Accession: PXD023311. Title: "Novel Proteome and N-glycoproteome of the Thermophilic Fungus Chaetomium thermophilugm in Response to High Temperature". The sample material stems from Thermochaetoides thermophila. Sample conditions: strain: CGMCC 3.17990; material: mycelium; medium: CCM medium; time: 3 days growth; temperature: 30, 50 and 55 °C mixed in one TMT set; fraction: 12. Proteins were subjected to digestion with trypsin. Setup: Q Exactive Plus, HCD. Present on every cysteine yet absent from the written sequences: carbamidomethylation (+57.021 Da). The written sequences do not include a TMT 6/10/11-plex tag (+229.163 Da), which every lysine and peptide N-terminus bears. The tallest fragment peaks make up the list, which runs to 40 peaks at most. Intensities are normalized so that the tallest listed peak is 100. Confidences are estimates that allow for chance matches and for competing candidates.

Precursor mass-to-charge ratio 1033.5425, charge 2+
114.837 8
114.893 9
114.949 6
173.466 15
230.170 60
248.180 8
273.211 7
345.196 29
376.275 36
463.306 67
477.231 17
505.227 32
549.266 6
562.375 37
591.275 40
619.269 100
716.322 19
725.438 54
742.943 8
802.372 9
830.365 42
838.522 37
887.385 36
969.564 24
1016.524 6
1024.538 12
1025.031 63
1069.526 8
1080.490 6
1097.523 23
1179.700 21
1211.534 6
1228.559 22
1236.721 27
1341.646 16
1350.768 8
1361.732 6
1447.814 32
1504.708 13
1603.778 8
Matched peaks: [(376.275, "y1"), (463.306, "y2"), (562.375, "y3"), (725.438, "y4"), (838.522, "y5"), (969.564, "y6"), (1179.700, "y8"), (1236.721, "y9"), (1350.768, "y10"), (1447.814, "y11"), (345.196, "b1"), (505.227, "b2"), (619.269, "b3"), (716.322, "b4"), (830.365, "b5"), (887.385, "b6"), (1097.523, "b8"), (1228.559, "b9"), (1341.646, "b10"), (1504.708, "b11"), (1603.778, "b12"), (1080.490, "b8-NH3"), (1211.534, "b9-NH3"), (477.231, "a2"), (591.275, "a3"), (802.372, "a5"), (1069.526, "a8"), (1024.538, "precursor-H2O^2"), (1025.031, "precursor-NH3^2"), (230.170, "whole tag")]
Proposed peptide: DCNPNGPLMLYVSK (prob. 99%)
Modifications: only the fixed ones | Chemical formula: C85[13C]8H150N20[15N]2O26S2 | Calculated monoisotopic mass: 2065.0742 Da | Mass error: -1.8 ppm | Share of listed intensity explained: 92% | Backbone bonds with an ion: 12 of 13 | Precursor neutral mass: 2065.070 Da